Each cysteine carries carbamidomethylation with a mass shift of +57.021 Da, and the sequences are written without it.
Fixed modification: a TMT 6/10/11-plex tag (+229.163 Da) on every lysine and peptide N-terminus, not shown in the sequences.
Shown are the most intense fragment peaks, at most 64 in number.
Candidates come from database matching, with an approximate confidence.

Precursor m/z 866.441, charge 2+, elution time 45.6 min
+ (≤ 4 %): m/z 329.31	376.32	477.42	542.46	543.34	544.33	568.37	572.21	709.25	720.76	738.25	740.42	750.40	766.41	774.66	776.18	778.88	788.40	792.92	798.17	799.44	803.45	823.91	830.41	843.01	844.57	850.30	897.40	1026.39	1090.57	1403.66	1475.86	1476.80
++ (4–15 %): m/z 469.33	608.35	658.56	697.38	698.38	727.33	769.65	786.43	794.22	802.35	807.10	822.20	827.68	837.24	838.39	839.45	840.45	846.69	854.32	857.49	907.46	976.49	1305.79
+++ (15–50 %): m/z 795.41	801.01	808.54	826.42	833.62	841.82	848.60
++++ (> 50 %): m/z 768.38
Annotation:
376.32 y1
477.42 y2
608.35 y3
907.46 y6
1403.66 y10
329.31 b1
976.49 y7-H3PO4
1090.57 y8-H3PO4
1305.79 y10-H3PO4
727.33 b5-H3PO4
808.54 b5-NH3
897.40 b7-H3PO4
1026.39 b8-H3PO4
857.49 prec-H2O²⁺
Candidate: VSQNS(ph)LGEMTK
Assignment confidence: almost certain
Mods: phosphorylation on S5
Formula: C64[13C]8H125N16[15N]2O26PS
Theoretical neutral mass: 1730.8680 Da
Explained intensity: 17%
Cleavages seen: 5 of 10
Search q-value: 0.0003
Source protein: Kinase D-interacting substrate of 220 kDa (KIDINS220, Q9ULH0)
Organism: Homo sapiens
Neutral mass: 1730.867 Da

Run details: The sample originates from Homo sapiens. The sample: strain: HEK293T; material: cells; extract: phosphopeptide enrichment (Fe-NTA); fraction: 5. Enzymatic digestion was performed using trypsin. Instrument: Orbitrap Fusion Lumos (fragmentation by CID). Fragments were measured at unit resolution, so match them within 0.5 m/z.